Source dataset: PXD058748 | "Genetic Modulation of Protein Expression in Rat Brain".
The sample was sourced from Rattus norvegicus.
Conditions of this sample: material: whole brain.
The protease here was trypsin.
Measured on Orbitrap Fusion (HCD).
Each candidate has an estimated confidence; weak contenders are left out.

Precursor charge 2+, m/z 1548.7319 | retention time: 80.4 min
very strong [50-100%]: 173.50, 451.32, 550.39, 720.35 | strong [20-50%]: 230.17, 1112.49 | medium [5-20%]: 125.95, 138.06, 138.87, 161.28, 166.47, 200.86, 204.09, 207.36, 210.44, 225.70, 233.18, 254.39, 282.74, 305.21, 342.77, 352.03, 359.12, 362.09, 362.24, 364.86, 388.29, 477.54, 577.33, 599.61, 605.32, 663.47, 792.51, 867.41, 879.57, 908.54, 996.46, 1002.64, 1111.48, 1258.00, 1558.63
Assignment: (tmtpro)-GGGEDFEDTC(cam)GELEFQNDEIVK(tmtpro) (prob. 0.99)
PTMs: a TMTpro tag on the N-terminus, carbamidomethylation on C10 and a TMTpro tag on K22; Chemical formula: C120[13C]14H204N28[15N]4O49S
Fragment matches: 451.32 y1 | 550.39 y2 | 663.47 y3 | 792.51 y4 | 362.24 b1 | 605.32 b4 | 720.35 b5 | 867.41 b6 | 996.46 b7 | 1111.48 b8 | 1558.63 b12 | 577.33 a4 | 359.12 NDE internal | 305.21 intact tag